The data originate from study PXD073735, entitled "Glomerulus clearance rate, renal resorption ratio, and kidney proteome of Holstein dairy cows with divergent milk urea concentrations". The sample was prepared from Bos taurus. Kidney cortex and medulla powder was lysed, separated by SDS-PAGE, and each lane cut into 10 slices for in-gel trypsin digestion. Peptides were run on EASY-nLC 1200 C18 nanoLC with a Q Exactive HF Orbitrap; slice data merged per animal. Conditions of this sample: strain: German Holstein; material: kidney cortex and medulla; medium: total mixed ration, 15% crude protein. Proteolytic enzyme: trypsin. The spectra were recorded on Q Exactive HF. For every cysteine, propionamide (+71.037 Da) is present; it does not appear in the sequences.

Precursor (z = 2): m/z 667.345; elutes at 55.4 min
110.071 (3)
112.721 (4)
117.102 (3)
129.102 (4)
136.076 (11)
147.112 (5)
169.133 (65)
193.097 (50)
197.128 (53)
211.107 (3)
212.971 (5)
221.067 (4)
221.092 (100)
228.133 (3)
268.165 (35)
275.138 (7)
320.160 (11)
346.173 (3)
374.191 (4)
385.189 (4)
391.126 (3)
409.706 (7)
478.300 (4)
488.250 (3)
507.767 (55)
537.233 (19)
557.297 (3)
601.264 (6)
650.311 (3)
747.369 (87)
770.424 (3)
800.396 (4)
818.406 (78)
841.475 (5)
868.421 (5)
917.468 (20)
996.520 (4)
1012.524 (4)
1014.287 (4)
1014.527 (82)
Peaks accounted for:
- y1-18, 129.102
- Y immonium, 136.076
- y1, 147.112
- int. VP-28, 169.133
- a2, 193.097
- int. VP, 197.128
- b2, 221.092
- int. PVA, 268.165
- b3, 320.160
- y6^2, 374.191
- int. PIC, 385.189
- int. CTD, 391.126
- y7^2, 409.706
- int. PVAPI, 478.300
- y9^2, 507.767
- y4, 537.233
- y10^2, 557.297
- int. PICTD, 601.264
- y5, 650.311
- y6, 747.369
- y7-18, 800.396
- y7, 818.406
- y8, 917.468
- y9-18, 996.520
- y9, 1014.527
Leading candidate: GYVPVAPICTDK (confident)
PTMs: only the fixed ones; Molecular formula: C60H96N14O18S; Bonds covered: 8 of 11; Neutral mass: 1332.675 Da; Order not shown by the fragments: G1-Y2, C9-D11